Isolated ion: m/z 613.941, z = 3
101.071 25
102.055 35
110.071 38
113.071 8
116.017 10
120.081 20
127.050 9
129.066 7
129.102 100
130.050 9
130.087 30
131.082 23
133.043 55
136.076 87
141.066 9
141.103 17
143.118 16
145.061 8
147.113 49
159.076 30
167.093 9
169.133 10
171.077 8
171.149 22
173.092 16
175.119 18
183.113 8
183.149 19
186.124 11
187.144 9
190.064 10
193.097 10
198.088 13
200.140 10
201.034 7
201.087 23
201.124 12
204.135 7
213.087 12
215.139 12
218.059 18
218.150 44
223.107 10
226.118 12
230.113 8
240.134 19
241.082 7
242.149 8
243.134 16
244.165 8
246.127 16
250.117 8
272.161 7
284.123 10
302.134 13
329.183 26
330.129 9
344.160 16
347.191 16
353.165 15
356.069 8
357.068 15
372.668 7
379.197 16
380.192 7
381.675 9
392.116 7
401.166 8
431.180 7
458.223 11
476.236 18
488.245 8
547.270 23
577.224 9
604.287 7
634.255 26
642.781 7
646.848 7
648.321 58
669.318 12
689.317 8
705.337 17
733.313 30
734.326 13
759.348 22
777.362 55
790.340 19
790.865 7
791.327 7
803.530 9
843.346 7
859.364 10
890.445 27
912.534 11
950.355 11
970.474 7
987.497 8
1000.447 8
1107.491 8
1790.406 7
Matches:
#1 [Carbamidomethyl]-KM[Oxidation]EDGVGC[Carbamidomethyl]LETAEEAK | 65%
#2 K[Carbamidomethyl]M[Oxidation]EDGVGC[Carbamidomethyl]LETAEEAK | 10%
#3 KM[Oxidation]E[Carbamidomethyl]DGVGC[Carbamidomethyl]LETAEEAK | 5%
Positional isomers that this scan does not fully resolve.
Protein's organism: Pteropus alecto | Neutral mass: 1838.801 Da
Peak annotations (top candidate): 129.102: y1-H2O, 648.321: y6, 133.043: imm(C(cam)), 777.362: y7, 147.113: y1, 218.150: y2, 102.055: imm(E), 130.087: y1-NH3, 733.313: b6, 890.445: y8, 634.255: b5, 329.183: y3-H2O, 547.270: y5, 759.348: y7-H2O, 790.340: b7, 476.236: y4, 347.191: y3, 302.134: internal ETA, 201.124: y2-NH3, 669.318: b6-CH4SO, 458.223: y4-H2O, 950.355: b8, 186.124: b1, 200.140: y2-H2O, 284.123: internal ETA-H2O, 577.224: b4, 330.129: internal AEE, 401.166: internal EDGV, 1107.491: y10, 431.180: internal ETAE

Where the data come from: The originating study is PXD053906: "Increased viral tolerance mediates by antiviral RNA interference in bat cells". The sample under study is from Pteropus alecto. Sample conditions: strain: PaKi (bat kidney cell line); material: cell lysate immunoprecipitate; treatment: Sindbis virus (SINV-GFP) infection; dose: MOI 0.5; time: 24 h post infection; extract: J2 anti-dsRNA antibody pull-down. Enzymatic digestion was performed using trypsin. Which instrument and fragmentation? Q Exactive HF and HCD.